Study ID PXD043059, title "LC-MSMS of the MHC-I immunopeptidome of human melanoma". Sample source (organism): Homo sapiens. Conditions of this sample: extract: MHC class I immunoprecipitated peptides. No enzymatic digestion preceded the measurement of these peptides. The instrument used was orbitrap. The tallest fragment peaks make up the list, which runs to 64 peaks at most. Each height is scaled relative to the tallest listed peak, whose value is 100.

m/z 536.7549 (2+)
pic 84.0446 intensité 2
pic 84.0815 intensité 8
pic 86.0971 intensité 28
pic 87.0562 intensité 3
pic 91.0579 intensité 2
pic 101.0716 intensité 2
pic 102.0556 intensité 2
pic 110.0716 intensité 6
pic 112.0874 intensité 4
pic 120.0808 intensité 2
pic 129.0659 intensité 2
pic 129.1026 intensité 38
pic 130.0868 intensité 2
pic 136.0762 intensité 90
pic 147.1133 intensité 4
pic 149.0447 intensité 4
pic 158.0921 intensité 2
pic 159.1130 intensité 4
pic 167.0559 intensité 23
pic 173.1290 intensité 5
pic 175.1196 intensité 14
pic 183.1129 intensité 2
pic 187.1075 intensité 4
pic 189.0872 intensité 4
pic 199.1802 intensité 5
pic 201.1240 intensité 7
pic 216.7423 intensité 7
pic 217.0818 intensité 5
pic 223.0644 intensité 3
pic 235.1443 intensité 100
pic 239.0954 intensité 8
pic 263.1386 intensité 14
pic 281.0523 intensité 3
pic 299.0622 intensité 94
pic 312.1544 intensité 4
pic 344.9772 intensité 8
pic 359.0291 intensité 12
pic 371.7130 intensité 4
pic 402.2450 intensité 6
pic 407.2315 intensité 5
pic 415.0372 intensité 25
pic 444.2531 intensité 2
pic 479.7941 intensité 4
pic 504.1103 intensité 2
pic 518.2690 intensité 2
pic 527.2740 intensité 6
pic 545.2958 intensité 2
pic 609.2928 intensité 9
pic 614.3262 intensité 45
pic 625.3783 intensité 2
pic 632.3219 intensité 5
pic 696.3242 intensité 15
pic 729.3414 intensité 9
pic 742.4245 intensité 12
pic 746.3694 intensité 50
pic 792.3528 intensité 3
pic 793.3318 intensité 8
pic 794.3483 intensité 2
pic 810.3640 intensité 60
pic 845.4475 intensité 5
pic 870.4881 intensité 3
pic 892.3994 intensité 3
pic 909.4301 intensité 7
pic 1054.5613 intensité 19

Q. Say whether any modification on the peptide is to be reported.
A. Yes; oxidation on M7.

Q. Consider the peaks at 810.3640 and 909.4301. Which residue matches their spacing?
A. The gap amounts to 99.0661; the matching residue is valine (V) at residue mass 99.0684.

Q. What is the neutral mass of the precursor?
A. Mass (neutral) 1071.495 Da, computed as (m/z − 1.00728) × 2.

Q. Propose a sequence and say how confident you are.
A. YVNSSDM[+15.9949]LK
Assignment confidence: very strong

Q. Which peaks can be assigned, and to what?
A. 84.0815 (imm. K-NH3); 86.0971 (imm. L/I); 87.0562 (imm. N); 129.1026 (y1-H2O); 130.0868 (y1-NH3); 136.0762 (imm. Y); 147.1133 (y1); 235.1443 (a2); 263.1386 (b2); 407.2315 (y3); 545.2958 (y5-CH4SO); 609.2928 (y5); 632.3219 (y6-CH4SO); 696.3242 (y6); 746.3694 (y7-CH4SO); 792.3528 (y7-H2O); 793.3318 (y7-NH3); 810.3640 (y7); 892.3994 (y8-NH3); 909.4301 (y8)

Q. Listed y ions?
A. y1, y3, y5, y6, y7 and y8.

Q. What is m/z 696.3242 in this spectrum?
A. Ion: y6. m/z: 696.3242. Corresponds to the last 6 residues (SSDMLK), charge 1+.

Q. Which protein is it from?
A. Leucine-rich repeat protein 1 (LRR1, Q96L50), residues 406 to 414.

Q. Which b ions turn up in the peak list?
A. b2.